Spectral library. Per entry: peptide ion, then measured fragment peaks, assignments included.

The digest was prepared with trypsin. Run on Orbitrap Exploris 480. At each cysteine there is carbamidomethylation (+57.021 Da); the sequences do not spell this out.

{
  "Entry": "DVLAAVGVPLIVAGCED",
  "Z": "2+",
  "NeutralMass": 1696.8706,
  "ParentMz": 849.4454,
  "MZ": [116.071,120.081,133.043,136.076,175.119,183.149,185.128,187.108,201.124,211.144,213.160,215.103,218.060,245.077,256.166,263.088,289.097,290.081,299.172,324.228,327.130,328.187,347.102,355.234,357.177,367.235,371.193,381.251,388.164,395.265,395.302,397.208,399.224,405.107,418.139,423.118,423.296,425.239,442.231,442.267,454.304,456.245,466.338,470.261,480.140,480.318,494.334,513.268,517.207,527.282,551.177,551.355,555.314,569.329,579.389,598.357,626.350,650.245,650.423,725.419,763.328,973.465,1201.601,1202.590],
  "height": [105,315,185,149,119,163,107,223,122,479,119,447,160,534,121,165,328,227,113,666,114,586,141,139,118,111,122,163,109,120,201,139,636,111,194,280,550,111,103,171,127,150,106,999,163,131,418,168,130,426,310,167,163,355,164,134,979,373,133,402,120,933,161,571],
  "assignment": ["","","imm. C(cam)","","","int(PL-CO)","int(LA)","a2","","int(PL)","int(VL)","b2","int(GC)","y2-H2O","int(LAA)","y2","int(AGC)","int(CE)","int(AAVG)","int(PLI)","","b3","int(GCE)","int(VLAA)","","int(GVPL)","","","int(VAGC)","","","","b4","y3-H2O","int(AGCE)","y3","int(VPLI)","","","a5","","","","b5","y4","","int(PLIVA)","","","","y5","int(PLIVAG)","","b6","","a7","b7","y6","","b8","y7","y9","",""]
}
Confidence: almost certain, 99%

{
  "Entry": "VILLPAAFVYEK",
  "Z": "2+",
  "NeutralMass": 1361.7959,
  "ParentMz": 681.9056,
  "MZ": [110.071,120.081,129.102,130.086,136.076,141.102,147.113,169.097,175.119,182.129,183.113,183.149,185.165,186.087,197.129,199.181,200.140,201.124,207.113,213.160,215.139,227.176,228.135,229.119,240.135,242.151,243.109,281.223,311.172,317.176,318.181,326.244,359.208,387.203,439.219,456.320,458.275,486.271,500.285,538.287,599.356,621.343,649.332,685.355,743.384,744.386,756.394,771.474,778.375,786.227,827.428,857.470,891.464,924.482,933.560,939.496,970.562,971.559,1031.539,1032.628,1037.564,1132.675,1150.652,1175.650],
  "height": [27,166,80,29,93,25,70,35,80,25,31,26,321,35,28,68,74,57,25,553,33,62,59,27,83,33,37,42,46,26,29,322,50,142,109,26,43,128,62,82,25,35,85,77,35,116,102,25,69,27,77,120,32,999,50,51,33,81,28,30,142,42,182,97],
  "assignment": ["","imm. F","y1-H2O","y1-NH3","imm. Y","int(PA-CO)","y1","int(PA)","","","","","a2","","","int(IL-CO)","","","","b2","","int(IL)","","","int(PAA)","","","","","","int(AFV)","b3","","int(PAAF)","y3","","","int(PAAFV)","","y4","","","int(PAAFVY)","y5","","","y6","","","","y7","","","y8","","","","","","","y9","","y10",""]
}
Confidence: almost certain, 99%

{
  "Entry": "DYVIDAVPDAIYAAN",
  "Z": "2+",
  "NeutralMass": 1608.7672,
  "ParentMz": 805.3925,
  "MZ": [120.081,133.061,136.076,185.165,187.071,204.098,207.113,213.087,229.119,235.108,251.103,263.139,275.135,279.098,284.124,286.140,300.156,306.145,328.186,333.144,334.175,348.192,369.213,378.166,384.111,397.208,399.223,401.138,404.181,419.228,421.172,438.199,447.188,449.203,454.164,465.161,468.245,491.249,514.255,518.224,532.277,536.235,560.271,564.229,578.246,583.270,588.266,603.313,606.278,631.307,649.320,663.298,674.350,677.314,682.338,702.343,746.337,758.371,776.381,817.368,834.399,995.578,1059.503,1169.629],
  "height": [53,447,422,48,196,347,76,88,68,230,613,78,94,999,485,78,132,102,87,61,63,97,229,773,55,398,117,123,53,70,58,157,101,56,85,132,72,132,56,123,171,57,356,390,49,48,89,159,118,417,63,141,90,435,73,270,52,47,249,92,247,47,122,97],
  "assignment": ["","y1","imm. Y","","y2-NH3","y2","int(YA-CO)","int(PD)","int(ID)","int(YA)","a2","int(YV)","y3","b2","int(PDA)","int(DAV)","int(IDA)","int(YAA)","int(VID)","","","int(AIY)","","b3","","int(PDAI)","int(VIDA)","","","int(AIYA)","y4-NH3","y4","","","","","","b4","","","","","int(PDAIY)","","","","b5-H2O","","b5","int(PDAIYA)","a6","","","b6","","","","b7-H2O","b7","y8-NH3","y8","","b10",""]
}
Confidence: almost certain, 99%